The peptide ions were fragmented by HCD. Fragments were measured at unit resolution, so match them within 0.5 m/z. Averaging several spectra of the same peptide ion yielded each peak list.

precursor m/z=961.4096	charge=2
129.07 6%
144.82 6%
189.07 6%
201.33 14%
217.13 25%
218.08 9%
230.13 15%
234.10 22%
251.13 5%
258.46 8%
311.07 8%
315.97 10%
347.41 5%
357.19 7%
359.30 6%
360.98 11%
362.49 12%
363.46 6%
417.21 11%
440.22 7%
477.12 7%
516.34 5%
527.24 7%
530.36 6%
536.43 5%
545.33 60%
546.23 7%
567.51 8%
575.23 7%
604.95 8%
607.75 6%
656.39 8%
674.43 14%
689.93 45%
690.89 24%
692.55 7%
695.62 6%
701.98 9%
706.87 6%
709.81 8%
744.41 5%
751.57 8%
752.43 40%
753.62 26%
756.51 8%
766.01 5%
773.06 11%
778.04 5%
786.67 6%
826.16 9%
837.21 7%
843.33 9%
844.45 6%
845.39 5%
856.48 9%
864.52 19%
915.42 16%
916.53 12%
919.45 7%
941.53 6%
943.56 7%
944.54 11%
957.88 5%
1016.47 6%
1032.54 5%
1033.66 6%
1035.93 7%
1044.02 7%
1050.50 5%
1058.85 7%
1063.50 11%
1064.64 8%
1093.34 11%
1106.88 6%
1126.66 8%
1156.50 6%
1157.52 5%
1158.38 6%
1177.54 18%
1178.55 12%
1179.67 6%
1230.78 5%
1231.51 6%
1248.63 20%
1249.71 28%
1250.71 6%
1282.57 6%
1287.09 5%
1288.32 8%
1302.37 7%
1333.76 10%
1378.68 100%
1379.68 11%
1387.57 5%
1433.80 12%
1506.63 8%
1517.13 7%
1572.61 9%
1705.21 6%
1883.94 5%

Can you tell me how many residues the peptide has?
Residues: 18.

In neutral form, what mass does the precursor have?
A neutral mass of 1920.805 Da follows from (m/z − 1.00728) × 2.

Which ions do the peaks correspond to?
y2 at 234.10 | y8 at 752.43 | y9 at 915.42 | y11 at 1177.54 | y12 at 1248.63 | b2 at 217.13 | b4 at 417.21 | b5 at 545.33 | b6 at 674.43 | y1-H2O at 129.07 | y12-NH3 at 1231.51 | b5-H2O at 527.24 | b6-H2O at 656.39 | b8-NH3 at 843.33 | a2 at 189.07 | b5 isotope at 546.23 | b8-NH3 isotope at 844.45 | y9 isotope at 916.53 | y11 isotope at 1178.55

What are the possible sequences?
SEVTQEADFYGSMDGASK, 99%

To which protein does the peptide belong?
Flagellar biosynthesis protein FlhA (flhA, P76298), residues 186 to 203.